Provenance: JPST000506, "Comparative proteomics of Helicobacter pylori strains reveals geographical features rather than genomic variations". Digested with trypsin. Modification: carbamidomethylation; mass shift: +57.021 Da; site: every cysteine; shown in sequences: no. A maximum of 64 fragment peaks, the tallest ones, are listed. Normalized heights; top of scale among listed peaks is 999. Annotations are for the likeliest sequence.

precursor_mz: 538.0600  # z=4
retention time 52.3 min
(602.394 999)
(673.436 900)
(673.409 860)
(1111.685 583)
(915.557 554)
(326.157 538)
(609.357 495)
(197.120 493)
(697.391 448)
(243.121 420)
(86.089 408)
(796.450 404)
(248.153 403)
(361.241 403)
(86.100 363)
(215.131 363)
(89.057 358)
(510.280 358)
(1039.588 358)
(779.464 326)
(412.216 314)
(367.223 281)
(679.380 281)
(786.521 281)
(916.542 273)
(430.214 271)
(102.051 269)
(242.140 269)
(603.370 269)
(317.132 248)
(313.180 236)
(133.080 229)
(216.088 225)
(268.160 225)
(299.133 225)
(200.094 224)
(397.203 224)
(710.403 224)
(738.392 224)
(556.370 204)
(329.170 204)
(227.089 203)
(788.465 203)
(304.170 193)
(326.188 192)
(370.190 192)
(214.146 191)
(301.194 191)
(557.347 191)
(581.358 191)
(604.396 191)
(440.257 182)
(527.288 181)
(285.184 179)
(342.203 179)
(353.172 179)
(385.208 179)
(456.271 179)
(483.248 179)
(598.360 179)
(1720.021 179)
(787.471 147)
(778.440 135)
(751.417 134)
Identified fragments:
| m/z | ion |
|---|---|
| 361.241 | y3 +ITK |
| 602.394 | y6 +GAI |
| 673.436 | y7 +A |
| 786.521 | y8 +I |
| 915.557 | y9 +E |
| 1111.685 | y11 +PV |
| 1720.021 | y17 |
| 527.288 | b6 |
| 697.391 | b8 +VA |
| 796.450 | b9 +V |
| 412.216 | b5-H2O |
| 679.380 | b8-H2O |
| 778.440 | b9-H2O |
| 342.203 | VLE internal |
Candidate peptides:
* SGAITPVAVLEPVEIAGAIITK (prob. 90%)
Bonds covered: 10 of 21
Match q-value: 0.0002
Protein: DNA ligase (ligA, A0AAE7APH1)
Protein positions: 326-347